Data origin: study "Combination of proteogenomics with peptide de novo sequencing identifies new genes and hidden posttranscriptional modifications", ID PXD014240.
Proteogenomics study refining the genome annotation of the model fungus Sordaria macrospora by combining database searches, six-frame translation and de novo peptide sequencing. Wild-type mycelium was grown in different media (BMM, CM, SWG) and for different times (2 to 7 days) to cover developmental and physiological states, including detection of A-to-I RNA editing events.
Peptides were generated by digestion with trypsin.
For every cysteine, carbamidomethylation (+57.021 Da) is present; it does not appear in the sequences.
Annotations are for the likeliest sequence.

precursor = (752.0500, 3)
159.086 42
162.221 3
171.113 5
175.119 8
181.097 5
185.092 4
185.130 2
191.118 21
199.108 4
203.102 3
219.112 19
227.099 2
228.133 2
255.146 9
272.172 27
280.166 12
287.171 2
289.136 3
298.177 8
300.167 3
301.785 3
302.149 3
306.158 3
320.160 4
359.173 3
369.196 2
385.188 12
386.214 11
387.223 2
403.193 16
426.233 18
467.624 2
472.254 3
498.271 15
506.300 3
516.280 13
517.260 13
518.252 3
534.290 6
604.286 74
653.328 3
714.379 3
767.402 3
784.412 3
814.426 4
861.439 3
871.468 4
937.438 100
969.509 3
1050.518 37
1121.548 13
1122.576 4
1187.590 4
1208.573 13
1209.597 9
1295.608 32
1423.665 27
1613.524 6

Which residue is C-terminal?
R = arginine.

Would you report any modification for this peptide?
The answer is no.

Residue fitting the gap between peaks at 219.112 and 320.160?
Observed 101.048, residue mass 101.048, matched to threonine (T).

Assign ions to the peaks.
internal PT-CO	171.113
y1	175.119
internal PT-H2O	181.097
internal TT-H2O	185.092
internal AL	185.130
a2	191.118
internal PT	199.108
internal TT	203.102
b2	219.112
internal VQ	228.133
y2-NH3	255.146
y2	272.172
internal PTV-H2O	280.166
internal PTV	298.177
internal LW	300.167
b3-H2O	302.149
b3	320.160
y3	386.214
b4-H2O	403.193
internal PTVQ	426.233
a5	506.300
b5-H2O	516.280
y4	517.260
b5	534.290
y5	604.286
b7-H2O	714.379
y7	937.438
y8	1050.518
y9	1121.548
b12-NH3	1187.590
y10	1208.573
y11	1295.608
y12	1423.665

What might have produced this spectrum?
AFTTLPTVQSSALWFSMNPR [high]

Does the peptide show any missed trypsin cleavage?
Missed sites: 0.

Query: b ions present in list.
b2, b3 and b5.

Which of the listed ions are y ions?
y1, y2, y3, y4, y5, y7, y8, y9, y10, y11 and y12.

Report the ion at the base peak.
The peak at m/z 937.438 is the ion y7, which here means the last 7 residues (WFSMNPR), charge 1+.